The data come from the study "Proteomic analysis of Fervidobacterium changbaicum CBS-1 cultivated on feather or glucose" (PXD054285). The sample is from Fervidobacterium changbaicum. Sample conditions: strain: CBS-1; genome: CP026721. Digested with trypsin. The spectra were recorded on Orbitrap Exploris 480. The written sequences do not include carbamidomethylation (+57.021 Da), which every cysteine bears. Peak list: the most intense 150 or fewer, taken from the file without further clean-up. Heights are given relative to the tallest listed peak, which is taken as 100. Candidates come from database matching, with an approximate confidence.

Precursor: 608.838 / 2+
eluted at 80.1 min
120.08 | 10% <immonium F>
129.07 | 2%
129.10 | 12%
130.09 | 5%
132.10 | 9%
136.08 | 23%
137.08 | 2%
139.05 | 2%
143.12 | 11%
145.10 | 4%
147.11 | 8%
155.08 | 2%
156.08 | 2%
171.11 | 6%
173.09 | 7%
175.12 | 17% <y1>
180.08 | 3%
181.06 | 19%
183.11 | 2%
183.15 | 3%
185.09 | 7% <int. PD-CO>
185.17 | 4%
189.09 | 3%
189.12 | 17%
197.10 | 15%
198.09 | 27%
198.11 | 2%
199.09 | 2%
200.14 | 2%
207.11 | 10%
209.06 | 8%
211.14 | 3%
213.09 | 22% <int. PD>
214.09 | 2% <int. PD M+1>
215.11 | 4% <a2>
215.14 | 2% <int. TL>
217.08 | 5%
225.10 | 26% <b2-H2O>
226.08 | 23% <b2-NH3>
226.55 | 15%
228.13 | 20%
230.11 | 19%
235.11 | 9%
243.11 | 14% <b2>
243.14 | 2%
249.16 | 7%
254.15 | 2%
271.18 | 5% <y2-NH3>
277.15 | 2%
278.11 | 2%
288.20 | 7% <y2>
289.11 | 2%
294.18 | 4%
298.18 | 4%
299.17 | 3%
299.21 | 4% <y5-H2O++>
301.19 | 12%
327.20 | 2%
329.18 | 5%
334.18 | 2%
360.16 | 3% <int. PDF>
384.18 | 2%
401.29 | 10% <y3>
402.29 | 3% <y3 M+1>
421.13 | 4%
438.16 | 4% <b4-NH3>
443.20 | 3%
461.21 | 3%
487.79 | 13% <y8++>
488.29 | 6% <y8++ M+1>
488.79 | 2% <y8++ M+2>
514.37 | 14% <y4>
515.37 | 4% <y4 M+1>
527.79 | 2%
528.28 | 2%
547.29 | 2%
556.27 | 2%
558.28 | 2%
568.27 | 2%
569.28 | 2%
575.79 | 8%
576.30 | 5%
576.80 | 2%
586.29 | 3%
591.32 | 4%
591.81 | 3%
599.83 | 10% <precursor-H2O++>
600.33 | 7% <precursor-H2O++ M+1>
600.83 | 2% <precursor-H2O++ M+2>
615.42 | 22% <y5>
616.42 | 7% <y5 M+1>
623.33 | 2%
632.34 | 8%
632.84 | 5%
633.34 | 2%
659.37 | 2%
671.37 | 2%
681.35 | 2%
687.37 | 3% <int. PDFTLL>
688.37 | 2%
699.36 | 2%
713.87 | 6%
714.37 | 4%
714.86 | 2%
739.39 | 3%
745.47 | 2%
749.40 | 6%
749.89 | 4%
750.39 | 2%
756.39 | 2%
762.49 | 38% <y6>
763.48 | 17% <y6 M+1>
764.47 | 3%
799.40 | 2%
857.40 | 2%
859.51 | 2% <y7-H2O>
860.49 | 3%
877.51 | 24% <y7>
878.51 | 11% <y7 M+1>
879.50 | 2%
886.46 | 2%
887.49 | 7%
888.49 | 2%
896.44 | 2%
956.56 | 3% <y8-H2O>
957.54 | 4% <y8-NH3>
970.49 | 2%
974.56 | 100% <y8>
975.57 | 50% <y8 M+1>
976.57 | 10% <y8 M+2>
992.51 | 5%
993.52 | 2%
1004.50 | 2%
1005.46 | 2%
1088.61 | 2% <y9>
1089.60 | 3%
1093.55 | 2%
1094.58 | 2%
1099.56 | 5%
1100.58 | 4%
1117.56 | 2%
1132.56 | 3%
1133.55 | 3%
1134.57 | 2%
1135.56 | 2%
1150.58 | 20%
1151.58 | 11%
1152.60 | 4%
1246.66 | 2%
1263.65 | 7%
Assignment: QNPDFTLLIR (prob. 99%)
Modifications: none; Calculated monoisotopic mass: 1215.6612 Da; Share of listed intensity explained: 49%; Bond coverage: 9 of 9; Stretches of unproven order: none
Another precursor seems to contribute: GGLVAYLGTNDLREAFK/3 at m/z 608.66, with y1 147.11, b3 228.13, y2 294.18, b4 327.20, y8 992.51, y10 1150.58